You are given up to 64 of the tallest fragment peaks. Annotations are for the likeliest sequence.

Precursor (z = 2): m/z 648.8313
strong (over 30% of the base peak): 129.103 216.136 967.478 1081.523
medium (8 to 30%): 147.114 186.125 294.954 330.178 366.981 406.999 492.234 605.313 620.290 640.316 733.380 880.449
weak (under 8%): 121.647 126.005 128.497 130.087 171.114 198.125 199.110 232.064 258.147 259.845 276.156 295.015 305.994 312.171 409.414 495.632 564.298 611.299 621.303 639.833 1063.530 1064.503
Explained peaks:
- 1081.523: y9
- 129.103: y1-H2O
- 967.478: y8
- 216.136: b2
- 880.449: y7
- 492.234: y4
- 733.380: y6
- 640.316: precursor-NH3²⁺
- 330.178: b3
- 605.313: y10²⁺
- 620.290: y5
- 147.114: y1
- 258.147: y2-H2O
- 276.156: y2
- 1064.503: y9-NH3
- 198.125: b2-H2O
- 639.833: precursor-H2O²⁺
- 312.171: b3-H2O
- 130.087: y1-NH3
- 199.110: b2-NH3
Proposed sequence: SKNSFLQSEEK, high
Mass error: +9.5 ppm | Share of listed intensity explained: 83% | Species: Homo sapiens

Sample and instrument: The biological source of the sample is Homo sapiens. Peptides were produced with trypsin as the protease. The peptide ions were fragmented by HCD.